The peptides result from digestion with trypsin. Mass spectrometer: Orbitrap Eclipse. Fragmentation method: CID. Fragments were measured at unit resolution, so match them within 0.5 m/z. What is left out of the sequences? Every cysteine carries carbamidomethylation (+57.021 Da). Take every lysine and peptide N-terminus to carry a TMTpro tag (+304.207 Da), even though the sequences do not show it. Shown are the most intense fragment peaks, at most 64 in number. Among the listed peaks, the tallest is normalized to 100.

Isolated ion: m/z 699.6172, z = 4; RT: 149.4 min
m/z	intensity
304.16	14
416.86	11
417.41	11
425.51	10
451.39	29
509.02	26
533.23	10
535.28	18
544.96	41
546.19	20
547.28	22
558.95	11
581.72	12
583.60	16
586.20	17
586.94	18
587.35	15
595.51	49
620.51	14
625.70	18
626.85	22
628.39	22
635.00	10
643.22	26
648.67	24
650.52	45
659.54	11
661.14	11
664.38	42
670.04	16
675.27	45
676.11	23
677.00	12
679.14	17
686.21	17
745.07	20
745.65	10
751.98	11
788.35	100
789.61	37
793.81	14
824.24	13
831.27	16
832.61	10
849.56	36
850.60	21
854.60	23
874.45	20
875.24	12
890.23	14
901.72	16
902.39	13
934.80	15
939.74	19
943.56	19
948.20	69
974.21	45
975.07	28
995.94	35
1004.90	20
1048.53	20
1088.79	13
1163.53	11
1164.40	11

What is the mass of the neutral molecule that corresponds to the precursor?
(m/z − 1.00728) × 4 = 2794.440 Da.

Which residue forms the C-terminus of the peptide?
Arginine [R].

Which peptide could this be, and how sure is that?
MVISNPAATQSDIDFLIEEIER - 99%

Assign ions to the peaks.
m/z 304.16: y2
m/z 451.39: y7²⁺
m/z 535.28: b2
m/z 544.96: b8²⁺
m/z 595.51: b9²⁺
m/z 675.27: y5
m/z 676.11: y5 iso1
m/z 788.35: y6
m/z 849.56: b5
m/z 850.60: b5 iso1
m/z 854.60: y14²⁺
m/z 874.45: b14²⁺
m/z 890.23: y15²⁺
m/z 948.20: b15²⁺
m/z 974.21: y17²⁺
m/z 1048.53: y8
m/z 1163.53: y9

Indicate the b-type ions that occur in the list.
b2, b5, b8, b9, b14 and b15.

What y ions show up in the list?
y2, y5, y6, y7, y8, y9, y14, y15 and y17.

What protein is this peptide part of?
Glutamate decarboxylase 1 (Gad1, P48318), residues 567 to 588.